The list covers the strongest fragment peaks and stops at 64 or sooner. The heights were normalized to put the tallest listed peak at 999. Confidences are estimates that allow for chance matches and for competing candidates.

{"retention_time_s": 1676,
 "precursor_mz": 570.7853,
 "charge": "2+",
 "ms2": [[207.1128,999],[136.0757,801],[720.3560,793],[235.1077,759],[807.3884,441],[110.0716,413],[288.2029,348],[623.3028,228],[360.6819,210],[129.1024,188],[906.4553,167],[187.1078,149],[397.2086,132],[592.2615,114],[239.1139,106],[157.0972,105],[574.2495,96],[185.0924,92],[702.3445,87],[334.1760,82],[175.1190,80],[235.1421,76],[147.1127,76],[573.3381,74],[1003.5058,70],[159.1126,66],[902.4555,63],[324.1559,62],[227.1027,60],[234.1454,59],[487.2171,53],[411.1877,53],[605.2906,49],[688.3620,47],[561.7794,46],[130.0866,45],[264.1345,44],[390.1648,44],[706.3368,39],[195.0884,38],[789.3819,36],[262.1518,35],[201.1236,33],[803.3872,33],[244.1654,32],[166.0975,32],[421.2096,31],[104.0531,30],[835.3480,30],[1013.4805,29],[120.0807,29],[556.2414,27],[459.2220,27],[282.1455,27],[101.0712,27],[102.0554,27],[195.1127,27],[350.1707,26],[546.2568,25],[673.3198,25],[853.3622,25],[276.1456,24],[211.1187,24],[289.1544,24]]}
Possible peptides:
#1 AYVSPPEYSK | 0.99
Mods: none; Elemental formula: C53H77N11O17; Calculated monoisotopic mass: 1139.5499 Da; Explained intensity: 76%; Source protein: Chorion protein S19 (Cp19, P07186); Residues the ladder does not order: A1-Y2, P6-E7
Ion assignments: 147.1127 y1 | 234.1454 y2 | 397.2086 y3 | 623.3028 y5 | 720.3560 y6 | 360.6819 y6++ | 807.3884 y7 | 906.4553 y8 | 235.1077 b2 | 334.1760 b3 | 421.2096 b4 | 129.1024 y1-H2O | 130.0866 y1-NH3 | 605.2906 y5-H2O | 702.3445 y6-H2O | 789.3819 y7-H2O | 207.1128 a2 | 561.7794 prec-H2O++ | 157.0972 int(SP-CO) | 159.1126 int(VS-CO) | 185.0924 int(SP) | 187.1078 int(VS) | 195.1127 int(PP) | 227.1027 int(PE) | 264.1345 int(SPP-H2O) | 282.1455 int(SPP) | 324.1559 int(PPE) | 350.1707 int(YVS) | 390.1648 int(PEY) | 411.1877 int(SPPE) | 487.2171 int(PPEY) | 574.2495 int(PPEYS) | 102.0554 E immonium | 136.0757 Y immonium

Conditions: Origin (species): Drosophila melanogaster. Experimental condition: strain: w1118; material: ovary; genotype: wild type (control); time: 3-5 days old; treatment: Nxf3 immunoprecipitation; extract: anti-Nxf3 immunoprecipitate, on-bead trypsin digest. Protein cleavage by trypsin. The fragmentation method was HCD, and the measurements were made on Q Exactive HF.